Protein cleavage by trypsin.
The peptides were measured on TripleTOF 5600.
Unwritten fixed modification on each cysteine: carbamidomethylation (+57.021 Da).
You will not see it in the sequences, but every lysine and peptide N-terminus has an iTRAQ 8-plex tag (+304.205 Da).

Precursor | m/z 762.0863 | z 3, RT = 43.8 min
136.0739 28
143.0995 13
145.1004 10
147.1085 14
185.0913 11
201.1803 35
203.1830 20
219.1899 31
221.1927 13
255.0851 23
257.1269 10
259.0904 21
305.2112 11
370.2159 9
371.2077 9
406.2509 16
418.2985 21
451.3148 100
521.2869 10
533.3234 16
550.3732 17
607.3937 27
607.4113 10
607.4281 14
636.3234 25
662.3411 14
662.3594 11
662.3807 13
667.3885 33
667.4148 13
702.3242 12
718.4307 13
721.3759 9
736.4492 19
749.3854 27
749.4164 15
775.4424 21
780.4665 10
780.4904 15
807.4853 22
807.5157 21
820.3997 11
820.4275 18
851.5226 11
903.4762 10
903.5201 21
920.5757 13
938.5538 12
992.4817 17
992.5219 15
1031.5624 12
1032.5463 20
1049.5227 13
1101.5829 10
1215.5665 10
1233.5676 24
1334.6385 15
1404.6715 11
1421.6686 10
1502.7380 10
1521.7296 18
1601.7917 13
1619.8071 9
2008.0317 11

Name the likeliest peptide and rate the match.
IDELQESLNSAISEK (prob. 99%)

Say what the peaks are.
451.3148: y1, 667.3885: y3, 780.4665: y4, 851.5226: y5, 938.5538: y6, 418.2985: b1, 533.3234: b2, 662.3594: b3, 775.4424: b4, 903.5201: b5, 1032.5463: b6, 1101.5829: b7-H2O, 305.2112: tag ion

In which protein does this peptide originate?
WIT1/2 N-terminal helical bundle domain-containing protein (Ahy_A03g016214, A0A445E2K3), residues 890 to 904; number of other genes with the same peptide: 1.

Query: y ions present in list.
y1, y3, y4, y5 and y6.

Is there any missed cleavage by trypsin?
No missed sites.